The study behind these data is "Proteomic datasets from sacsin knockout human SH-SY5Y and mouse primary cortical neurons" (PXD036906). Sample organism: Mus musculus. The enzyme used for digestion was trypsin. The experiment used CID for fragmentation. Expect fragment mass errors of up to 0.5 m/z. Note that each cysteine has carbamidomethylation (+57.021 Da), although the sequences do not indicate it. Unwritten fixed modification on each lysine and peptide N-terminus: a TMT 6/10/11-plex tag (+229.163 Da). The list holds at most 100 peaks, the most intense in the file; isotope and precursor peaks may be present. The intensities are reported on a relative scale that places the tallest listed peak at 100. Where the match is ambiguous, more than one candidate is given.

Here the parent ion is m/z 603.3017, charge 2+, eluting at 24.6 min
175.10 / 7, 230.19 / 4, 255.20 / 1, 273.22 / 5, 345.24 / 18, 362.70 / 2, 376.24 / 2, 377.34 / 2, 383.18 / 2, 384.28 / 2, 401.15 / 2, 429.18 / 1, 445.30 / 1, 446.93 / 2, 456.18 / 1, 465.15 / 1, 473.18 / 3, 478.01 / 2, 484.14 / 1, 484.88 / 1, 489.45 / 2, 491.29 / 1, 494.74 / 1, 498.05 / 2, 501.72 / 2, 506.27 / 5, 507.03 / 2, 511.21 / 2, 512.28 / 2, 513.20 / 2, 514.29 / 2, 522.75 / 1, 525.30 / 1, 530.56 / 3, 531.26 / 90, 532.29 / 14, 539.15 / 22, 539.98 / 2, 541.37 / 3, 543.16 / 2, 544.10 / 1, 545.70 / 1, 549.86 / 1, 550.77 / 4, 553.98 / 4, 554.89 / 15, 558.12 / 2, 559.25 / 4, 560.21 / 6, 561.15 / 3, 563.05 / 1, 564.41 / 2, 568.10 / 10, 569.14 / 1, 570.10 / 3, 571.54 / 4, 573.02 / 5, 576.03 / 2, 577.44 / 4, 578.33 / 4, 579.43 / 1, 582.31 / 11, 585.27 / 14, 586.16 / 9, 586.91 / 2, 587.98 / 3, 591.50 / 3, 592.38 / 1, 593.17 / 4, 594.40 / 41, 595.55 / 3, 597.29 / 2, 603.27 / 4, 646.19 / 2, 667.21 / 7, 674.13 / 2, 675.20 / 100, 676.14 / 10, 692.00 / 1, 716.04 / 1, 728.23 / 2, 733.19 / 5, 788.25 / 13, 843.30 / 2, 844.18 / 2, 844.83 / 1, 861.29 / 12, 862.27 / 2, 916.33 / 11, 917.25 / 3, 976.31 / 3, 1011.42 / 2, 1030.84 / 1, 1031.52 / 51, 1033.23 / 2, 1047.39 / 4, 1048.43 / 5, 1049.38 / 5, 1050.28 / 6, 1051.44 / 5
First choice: DQSDLQDR (0.99)
Chemical formula: C45[13C]4H81N14[15N]O20
Matched intensity: 58%
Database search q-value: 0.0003
Precursor neutral mass: 1204.589 Da
Residues the ladder does not order: none
Peak labels: y1 175.10 | b1 345.24 | b2 473.18 | y4-H2O 513.20 | y4 531.26 | b3-NH3 543.16 | b3 560.21 | b3 iso1 561.15 | precursor-H2O(2+) 594.40 | b4 675.20 | b4 iso1 676.14 | y6 733.19 | b5 788.25 | y7-H2O 843.30 | y7 861.29 | y7 iso1 862.27 | b6 916.33 | b6 iso1 917.25 | b7 1031.52